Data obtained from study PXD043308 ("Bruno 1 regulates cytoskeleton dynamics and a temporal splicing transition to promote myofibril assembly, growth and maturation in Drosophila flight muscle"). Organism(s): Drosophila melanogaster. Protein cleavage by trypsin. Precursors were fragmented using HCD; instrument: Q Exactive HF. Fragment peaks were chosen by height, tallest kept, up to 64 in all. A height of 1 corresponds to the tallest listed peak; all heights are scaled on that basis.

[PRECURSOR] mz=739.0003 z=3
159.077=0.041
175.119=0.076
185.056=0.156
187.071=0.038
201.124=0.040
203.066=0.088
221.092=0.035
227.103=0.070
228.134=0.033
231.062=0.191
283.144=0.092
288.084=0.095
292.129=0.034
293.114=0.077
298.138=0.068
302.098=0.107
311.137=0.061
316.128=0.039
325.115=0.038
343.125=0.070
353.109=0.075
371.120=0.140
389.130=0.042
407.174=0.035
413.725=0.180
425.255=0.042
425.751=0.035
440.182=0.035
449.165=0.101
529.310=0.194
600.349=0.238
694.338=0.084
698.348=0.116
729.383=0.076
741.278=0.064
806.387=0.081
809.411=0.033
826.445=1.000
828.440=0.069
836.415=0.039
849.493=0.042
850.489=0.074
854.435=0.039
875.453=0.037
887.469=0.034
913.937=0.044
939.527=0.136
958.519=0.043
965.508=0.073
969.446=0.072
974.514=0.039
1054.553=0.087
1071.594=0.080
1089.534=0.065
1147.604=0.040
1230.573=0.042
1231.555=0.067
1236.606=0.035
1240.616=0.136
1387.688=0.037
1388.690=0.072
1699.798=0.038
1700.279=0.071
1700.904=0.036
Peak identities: 159.077 GT internal, 187.071 GE internal, 203.066 a2, 227.103 PE internal, 231.062 b2, 283.144 FY-CO internal, 288.084 b3, 293.114 YE internal, 298.138 PEA internal, 302.098 GED internal, 311.137 FY internal, 371.120 b4-H2O, 389.130 b4, 413.725 y7++, 440.182 FYE internal, 449.165 FGED internal, 529.310 y4, 600.349 y5, 729.383 y6, 809.411 y7-NH3, 826.445 y7, 913.937 y15++, 939.527 y8, 1054.553 y9, 1240.616 y11, 1387.688 y12
Peptide: DDGTFYEFGEDIPEAPERK
Probability correct: 99%
Molecular formula: C98H139N23O36
Monoisotopic mass: 2213.9753 Da
Error: +1.7 ppm
Bonds covered: 11 of 18
Taxon: Drosophila melanogaster
Observed mass: 2213.979 Da
Residues the ladder does not order: F5-E7, G9-E10, P16-K19